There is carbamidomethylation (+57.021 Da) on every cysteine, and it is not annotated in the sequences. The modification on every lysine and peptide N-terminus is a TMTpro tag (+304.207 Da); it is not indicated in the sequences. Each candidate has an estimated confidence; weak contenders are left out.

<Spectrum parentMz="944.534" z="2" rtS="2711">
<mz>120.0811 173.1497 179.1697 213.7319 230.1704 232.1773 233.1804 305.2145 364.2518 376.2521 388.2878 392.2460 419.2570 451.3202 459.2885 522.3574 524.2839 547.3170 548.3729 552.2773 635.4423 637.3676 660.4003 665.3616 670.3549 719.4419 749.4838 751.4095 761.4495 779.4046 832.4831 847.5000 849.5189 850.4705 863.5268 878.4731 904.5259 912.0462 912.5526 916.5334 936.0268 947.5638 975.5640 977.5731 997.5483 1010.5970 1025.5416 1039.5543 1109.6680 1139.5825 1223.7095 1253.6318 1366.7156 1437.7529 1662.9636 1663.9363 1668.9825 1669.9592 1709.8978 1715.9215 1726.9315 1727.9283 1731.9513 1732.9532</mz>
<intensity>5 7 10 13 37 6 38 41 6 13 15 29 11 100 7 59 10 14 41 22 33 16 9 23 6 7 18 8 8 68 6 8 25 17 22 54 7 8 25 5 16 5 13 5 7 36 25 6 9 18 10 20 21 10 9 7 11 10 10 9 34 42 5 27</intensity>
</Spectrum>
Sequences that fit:
1. SCLNVFNNLAK [0.99]
Modified residues: only the fixed ones | Elemental formula: C71[13C]14H140N18[15N]4O23S | Explained intensity: 56% | Bonds covered: 10 of 10
Assigned peaks: 120.0811 [F immonium] | 305.2145 [tag ion] | 364.2518 [a1+] | 392.2460 [b1+] | 451.3202 [y1+] | 522.3574 [y2+] | 524.2839 [a2+] | 552.2773 [b2+] | 635.4423 [y3+] | 637.3676 [a3+] | 665.3616 [b3+] | 749.4838 [y4+] | 751.4095 [a4+] | 779.4046 [b4+] | 863.5268 [y5+] | 878.4731 [b5+] | 936.0268 [p-NH3++] | 997.5483 [a6+] | 1010.5970 [y6+] | 1025.5416 [b6+] | 1109.6680 [y7+] | 1139.5825 [b7+] | 1223.7095 [y8+] | 1253.6318 [b8+] | 1366.7156 [b9+] | 1437.7529 [b10+]

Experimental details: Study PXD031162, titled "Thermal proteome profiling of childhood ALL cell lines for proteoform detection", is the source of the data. Organism of origin: Homo sapiens. The enzyme used for digestion was trypsin. For these measurements the instrument was Q Exactive HF and fragmentation was done by HCD.